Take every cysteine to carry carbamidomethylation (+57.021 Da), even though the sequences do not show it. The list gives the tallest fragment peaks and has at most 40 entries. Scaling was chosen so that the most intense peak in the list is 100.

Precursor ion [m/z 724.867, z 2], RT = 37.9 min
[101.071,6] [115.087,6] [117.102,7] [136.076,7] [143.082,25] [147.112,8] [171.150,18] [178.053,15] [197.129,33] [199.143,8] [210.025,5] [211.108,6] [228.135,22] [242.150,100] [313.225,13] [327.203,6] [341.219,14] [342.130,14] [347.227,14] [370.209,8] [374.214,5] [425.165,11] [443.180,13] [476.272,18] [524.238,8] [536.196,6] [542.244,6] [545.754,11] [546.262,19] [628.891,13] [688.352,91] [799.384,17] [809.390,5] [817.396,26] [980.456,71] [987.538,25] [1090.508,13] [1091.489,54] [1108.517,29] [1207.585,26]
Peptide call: AAVVQYEPDETVK [0.99]
Modified residues: none; Calculated mass: 1447.7195 Da; Matched intensity: 79%; Backbone bonds with an ion: 9 of 12; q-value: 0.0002
Identified fragments:
- b3, 242.15
- y6, 688.35
- y8, 980.46
- y9-NH3, 1091.49
- y9, 1108.52
- y10, 1207.59
- y7, 817.40
- b2, 143.08
- int VQ, 228.14
- int VV-CO, 171.15
- y4, 476.27
- y7-H2O, 799.38
- b4, 341.22
- int EPD, 342.13
- y3, 347.23
- y9-H2O, 1090.51
- int PDET, 443.18
- a4, 313.23
- y9-H2O^2, 545.75
- y1, 147.11
- int VV, 199.14
- imm(Y), 136.08
- int PDETV, 542.24
- a2, 115.09
- int VVQ, 327.20
- imm(Q), 101.07

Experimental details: Protein digestion was performed with trypsin. MS2 spectra: HCD, acquired on Q Exactive.